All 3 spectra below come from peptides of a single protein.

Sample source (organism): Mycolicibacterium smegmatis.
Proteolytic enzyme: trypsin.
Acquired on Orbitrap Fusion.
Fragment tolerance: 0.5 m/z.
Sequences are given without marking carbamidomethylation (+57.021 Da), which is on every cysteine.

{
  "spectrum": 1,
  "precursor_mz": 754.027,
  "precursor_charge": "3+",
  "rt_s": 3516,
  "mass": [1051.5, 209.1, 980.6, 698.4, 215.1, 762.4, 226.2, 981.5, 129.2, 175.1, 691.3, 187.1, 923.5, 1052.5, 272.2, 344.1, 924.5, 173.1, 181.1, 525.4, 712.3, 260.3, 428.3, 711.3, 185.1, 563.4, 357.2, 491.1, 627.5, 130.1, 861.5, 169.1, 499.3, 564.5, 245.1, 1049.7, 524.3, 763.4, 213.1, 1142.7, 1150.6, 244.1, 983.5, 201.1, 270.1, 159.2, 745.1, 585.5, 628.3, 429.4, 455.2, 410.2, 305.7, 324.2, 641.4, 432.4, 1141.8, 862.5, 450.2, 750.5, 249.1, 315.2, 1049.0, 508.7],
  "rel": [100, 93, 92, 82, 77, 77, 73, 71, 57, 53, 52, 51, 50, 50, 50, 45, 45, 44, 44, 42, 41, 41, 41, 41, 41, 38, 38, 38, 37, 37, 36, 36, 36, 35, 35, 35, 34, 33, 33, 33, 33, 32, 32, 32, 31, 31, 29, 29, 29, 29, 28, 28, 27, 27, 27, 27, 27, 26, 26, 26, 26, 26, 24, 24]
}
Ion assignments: y1 +R at 175.1; y3 +QM[+15.9949] at 450.2; y4 +L at 563.4; y6 +AQ at 762.4; y7 +V at 861.5; b2 +VD at 215.1; b3 +E at 344.1; b7^2+ at 410.2; b10^2+ +HVN at 585.5; a2 at 187.1; b6 or y5 at 691.3; y6 isotope at 763.4
Assignment: VDEFEAQHVNETVAQLQM[+15.9949]R, 0.99

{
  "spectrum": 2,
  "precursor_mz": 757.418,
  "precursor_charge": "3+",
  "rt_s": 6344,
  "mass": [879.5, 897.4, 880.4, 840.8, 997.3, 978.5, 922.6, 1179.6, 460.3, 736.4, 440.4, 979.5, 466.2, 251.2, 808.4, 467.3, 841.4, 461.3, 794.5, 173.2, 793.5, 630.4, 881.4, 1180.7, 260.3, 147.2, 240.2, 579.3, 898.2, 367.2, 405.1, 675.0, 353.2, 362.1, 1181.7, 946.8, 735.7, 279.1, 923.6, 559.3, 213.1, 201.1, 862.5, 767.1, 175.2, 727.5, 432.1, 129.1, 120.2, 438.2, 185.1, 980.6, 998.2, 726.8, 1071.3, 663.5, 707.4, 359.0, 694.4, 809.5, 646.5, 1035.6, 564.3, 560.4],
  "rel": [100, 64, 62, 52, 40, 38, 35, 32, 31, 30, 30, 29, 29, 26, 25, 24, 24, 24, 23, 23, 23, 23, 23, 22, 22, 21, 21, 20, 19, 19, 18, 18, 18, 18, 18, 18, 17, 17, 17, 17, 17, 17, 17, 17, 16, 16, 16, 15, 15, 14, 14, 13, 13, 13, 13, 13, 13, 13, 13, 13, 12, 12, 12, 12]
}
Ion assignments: y1 +K at 147.2; y2 +L at 260.3; y4 +TV at 460.3; y5 +V at 559.3; y6 +A at 630.4; y7 +Y at 793.5; y8 +E at 922.6; y9 +I at 1035.6; y11 +GS at 1179.6; b2 +TA at 173.2; b4 +GH at 367.2; b5 +V at 466.2; b6 +I at 579.3; b7 +D at 694.4; b8 +N at 808.4; b9 +A at 879.5; b9^2+ at 440.4; b10 +V at 978.5; b14^2+ at 675.0; y1-H2O at 129.1; b9-NH3 at 862.5; b20-H2O^2+ at 997.3; a5 at 438.2; b8 isotope at 809.5; b9 isotope at 880.4; y8 isotope at 923.6; b10 isotope at 979.5; y11 isotope at 1180.7
Assignment: TAGHVIDNAVLGSIEYAVTVLK, 0.99

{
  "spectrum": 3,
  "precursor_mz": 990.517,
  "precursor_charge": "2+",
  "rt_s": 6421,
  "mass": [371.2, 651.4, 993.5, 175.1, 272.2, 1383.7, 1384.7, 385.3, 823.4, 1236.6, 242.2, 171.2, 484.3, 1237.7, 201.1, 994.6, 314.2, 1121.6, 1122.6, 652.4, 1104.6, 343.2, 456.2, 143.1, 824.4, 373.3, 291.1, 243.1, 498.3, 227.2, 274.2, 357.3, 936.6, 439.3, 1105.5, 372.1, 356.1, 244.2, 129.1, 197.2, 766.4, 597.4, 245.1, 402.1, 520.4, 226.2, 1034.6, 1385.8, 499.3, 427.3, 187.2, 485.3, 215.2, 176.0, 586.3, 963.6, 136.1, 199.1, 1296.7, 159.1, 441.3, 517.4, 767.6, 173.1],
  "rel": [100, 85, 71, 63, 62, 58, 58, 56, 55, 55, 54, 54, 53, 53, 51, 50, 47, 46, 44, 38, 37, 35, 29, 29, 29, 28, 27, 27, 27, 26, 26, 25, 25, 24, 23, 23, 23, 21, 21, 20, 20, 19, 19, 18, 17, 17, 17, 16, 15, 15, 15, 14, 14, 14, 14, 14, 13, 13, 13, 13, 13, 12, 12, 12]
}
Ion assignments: y1 +R at 175.1; y2 +V at 274.2; y3 +V at 373.3; y4 +F at 520.4; y5 +M at 651.4; y6 +D at 766.4; y7 +G at 823.4; y8 +L at 936.6; y9 +G at 993.5; y10 +Q at 1121.6; y11 +D at 1236.6; y12 +F at 1383.7; b2 +VA at 171.2; b3 +A at 242.2; b4 +E at 371.2; b5 +I at 484.3; b6 +L at 597.4; a2 at 143.1; a4 at 343.2; a5 at 456.2; b4 isotope at 372.1; b5 isotope at 485.3; y5 isotope at 652.4; y7 isotope at 824.4; y9 isotope at 994.6; y11 isotope at 1237.7; y12 isotope at 1384.7
Assignment: VAAEILFDQGLGDMFVVR, 0.99

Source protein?
Carbonic anhydrase (cynT, A0R566).

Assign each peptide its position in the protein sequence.
VAAEILFDQGLGDMFVVR (56-73), TAGHVIDNAVLGSIEYAVTVLK (74-95), VDEFEAQHVNETVAQLQMR (149-167).

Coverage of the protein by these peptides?
The peptides include 59 of the 206 residues of the protein (29%).